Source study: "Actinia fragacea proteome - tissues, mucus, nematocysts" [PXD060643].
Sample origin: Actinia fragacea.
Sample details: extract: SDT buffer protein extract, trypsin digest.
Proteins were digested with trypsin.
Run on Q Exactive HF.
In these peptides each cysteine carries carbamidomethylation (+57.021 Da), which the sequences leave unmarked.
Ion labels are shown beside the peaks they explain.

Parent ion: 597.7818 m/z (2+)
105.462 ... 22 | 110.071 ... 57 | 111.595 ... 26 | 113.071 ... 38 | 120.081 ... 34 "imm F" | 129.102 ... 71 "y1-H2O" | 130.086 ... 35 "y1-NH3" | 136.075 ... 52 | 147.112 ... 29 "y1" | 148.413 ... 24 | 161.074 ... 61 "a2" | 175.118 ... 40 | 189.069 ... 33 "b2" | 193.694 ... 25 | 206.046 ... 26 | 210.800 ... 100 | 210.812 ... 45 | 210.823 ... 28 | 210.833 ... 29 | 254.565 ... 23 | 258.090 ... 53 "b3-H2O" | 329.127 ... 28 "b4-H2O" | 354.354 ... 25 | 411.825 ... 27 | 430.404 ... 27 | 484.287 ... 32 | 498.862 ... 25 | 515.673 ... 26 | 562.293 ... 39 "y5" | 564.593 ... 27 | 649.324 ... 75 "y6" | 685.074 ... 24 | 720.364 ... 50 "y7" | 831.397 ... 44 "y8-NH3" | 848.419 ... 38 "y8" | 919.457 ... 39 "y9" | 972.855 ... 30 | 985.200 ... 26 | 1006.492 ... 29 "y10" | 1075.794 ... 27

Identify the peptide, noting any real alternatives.
GMSAQASGPNFK (0.99)

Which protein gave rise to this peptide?
Alanine--tRNA ligase (LOC116300691, A0A6P8IFK1, Actinia tenebrosa), residues 966 to 977.

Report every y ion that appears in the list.
y1, y5, y6, y7, y8, y9 and y10.